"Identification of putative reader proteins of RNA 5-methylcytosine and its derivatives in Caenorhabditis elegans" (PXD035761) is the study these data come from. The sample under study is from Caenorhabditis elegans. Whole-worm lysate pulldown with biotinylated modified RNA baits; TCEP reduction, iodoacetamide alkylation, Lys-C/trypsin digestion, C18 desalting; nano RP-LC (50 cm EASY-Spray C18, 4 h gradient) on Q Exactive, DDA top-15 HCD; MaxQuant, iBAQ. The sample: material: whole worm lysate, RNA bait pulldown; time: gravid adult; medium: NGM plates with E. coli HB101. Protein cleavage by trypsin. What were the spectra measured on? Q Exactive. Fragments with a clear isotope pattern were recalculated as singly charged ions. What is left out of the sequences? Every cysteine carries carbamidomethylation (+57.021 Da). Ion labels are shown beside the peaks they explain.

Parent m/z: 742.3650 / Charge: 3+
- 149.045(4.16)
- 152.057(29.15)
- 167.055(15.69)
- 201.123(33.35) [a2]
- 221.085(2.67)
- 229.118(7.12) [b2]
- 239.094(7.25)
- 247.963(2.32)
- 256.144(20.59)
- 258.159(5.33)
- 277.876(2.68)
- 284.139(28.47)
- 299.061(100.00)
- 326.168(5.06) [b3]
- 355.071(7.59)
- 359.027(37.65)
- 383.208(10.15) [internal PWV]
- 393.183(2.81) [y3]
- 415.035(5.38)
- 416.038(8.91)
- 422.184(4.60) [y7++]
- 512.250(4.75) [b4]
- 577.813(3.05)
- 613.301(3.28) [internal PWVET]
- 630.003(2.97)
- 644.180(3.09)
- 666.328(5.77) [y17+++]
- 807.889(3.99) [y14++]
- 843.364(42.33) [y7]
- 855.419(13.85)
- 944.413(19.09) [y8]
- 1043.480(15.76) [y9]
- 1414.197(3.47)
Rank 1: DLPWVETLEVVTPHSEMDK
Est. probability: 90%
Modified residues: none | Theoretical neutral mass: 2224.0722 Da | Precursor error: +0.4 ppm | Share of listed intensity explained: 34% | Bond coverage: 8 of 18 | Source protein: Probable rRNA-processing protein EBP2 homolog (C18A3.3, Q09958) | Species: Caenorhabditis elegans | Measured neutral mass: 2224.073 Da | Residues whose order the peaks leave open: D1-L2, E6-V10, P13-E16, M17-K19